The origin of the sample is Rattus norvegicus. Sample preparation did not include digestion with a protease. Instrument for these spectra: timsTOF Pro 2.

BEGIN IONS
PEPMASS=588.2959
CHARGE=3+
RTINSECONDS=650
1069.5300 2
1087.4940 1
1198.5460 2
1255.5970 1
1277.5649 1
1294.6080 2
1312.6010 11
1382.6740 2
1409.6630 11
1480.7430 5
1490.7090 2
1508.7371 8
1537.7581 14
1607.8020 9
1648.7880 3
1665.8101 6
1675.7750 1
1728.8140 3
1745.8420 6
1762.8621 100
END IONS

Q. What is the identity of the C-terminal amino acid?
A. That is histidine (H).

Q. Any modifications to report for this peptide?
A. Negative.

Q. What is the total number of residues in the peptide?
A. A total of 15 residues.

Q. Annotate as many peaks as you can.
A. b9 1069.5300, b11-H2O 1294.6080, b11 1312.6010, b12 1409.6630, a13 1480.7430, b13-H2O 1490.7090, b13 1508.7371, y13 1537.7581, b14 1607.8020, y14-NH3 1648.7880, y14 1665.8101, parent 1762.8621

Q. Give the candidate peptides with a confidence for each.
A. PQKSQRTQDENPVVH
Estimated probability: 99%
Close rivals: none